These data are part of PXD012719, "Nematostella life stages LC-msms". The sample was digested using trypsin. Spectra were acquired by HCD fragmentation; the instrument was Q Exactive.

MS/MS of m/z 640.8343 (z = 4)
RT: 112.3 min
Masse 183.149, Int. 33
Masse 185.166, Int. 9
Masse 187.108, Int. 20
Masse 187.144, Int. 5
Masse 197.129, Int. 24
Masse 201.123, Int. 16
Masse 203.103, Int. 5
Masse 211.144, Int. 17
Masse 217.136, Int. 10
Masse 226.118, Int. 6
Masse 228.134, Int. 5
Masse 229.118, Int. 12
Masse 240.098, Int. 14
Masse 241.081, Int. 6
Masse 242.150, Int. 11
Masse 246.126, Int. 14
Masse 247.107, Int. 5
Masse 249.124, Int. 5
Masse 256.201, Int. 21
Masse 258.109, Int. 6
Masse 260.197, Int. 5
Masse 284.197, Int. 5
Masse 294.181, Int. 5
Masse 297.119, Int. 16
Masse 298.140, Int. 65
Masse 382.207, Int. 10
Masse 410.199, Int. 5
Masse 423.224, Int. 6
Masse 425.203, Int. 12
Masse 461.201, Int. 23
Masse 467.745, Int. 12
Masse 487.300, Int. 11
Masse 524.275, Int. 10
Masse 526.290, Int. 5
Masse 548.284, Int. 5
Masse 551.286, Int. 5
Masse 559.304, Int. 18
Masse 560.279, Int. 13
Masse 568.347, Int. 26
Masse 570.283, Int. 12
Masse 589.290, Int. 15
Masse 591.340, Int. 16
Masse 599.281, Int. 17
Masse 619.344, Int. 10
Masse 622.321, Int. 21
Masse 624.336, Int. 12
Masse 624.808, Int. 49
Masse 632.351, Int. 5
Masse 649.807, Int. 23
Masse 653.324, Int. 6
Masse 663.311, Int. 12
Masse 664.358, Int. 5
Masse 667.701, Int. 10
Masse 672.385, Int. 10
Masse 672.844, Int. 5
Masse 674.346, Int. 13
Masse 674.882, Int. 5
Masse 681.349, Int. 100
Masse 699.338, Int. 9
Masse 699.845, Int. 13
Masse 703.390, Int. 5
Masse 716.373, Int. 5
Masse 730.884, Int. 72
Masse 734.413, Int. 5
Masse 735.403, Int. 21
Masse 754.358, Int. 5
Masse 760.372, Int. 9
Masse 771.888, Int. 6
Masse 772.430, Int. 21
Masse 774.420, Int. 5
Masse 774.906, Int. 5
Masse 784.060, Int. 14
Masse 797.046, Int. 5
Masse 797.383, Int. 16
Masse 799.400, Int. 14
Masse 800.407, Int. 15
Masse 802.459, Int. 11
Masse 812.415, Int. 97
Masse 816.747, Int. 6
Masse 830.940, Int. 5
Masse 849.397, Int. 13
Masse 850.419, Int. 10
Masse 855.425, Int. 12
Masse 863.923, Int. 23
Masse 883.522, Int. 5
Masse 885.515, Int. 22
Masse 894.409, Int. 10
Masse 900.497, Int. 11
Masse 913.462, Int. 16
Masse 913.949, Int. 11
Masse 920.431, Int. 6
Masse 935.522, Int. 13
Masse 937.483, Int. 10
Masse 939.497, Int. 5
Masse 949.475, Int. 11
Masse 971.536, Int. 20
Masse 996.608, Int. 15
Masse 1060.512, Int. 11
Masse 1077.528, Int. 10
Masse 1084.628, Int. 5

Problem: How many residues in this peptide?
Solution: The peptide has 23 residues.

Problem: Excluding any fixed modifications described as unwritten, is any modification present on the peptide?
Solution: No, there is none to report.

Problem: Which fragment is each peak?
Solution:
ion	m/z
y3+ +YDK	425.203
y4+ +V	524.275
y5+ +E	653.324
y9+	1060.512
y10++ +H	599.281
y11++ +T	649.807
y12++ +V	699.338
y14++ +SL	799.400
y15++ +E	863.923
y16++ +V	913.462
y19++ +EQA	1077.528
y21+++ +PV	784.060
b2+ +LP	211.144
b6+	664.358
b7+ +A	735.403
y15-NH3++	855.425
a2+	183.149
y12++ M+1	699.845

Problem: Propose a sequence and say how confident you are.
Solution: LPPVEQAVESLVTHGVNHEVYDK
P(correct): 99%

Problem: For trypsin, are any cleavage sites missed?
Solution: None were missed.

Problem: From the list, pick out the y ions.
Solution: y3, y4, y5, y9, y10, y11, y12, y14, y15, y16, y19 and y21.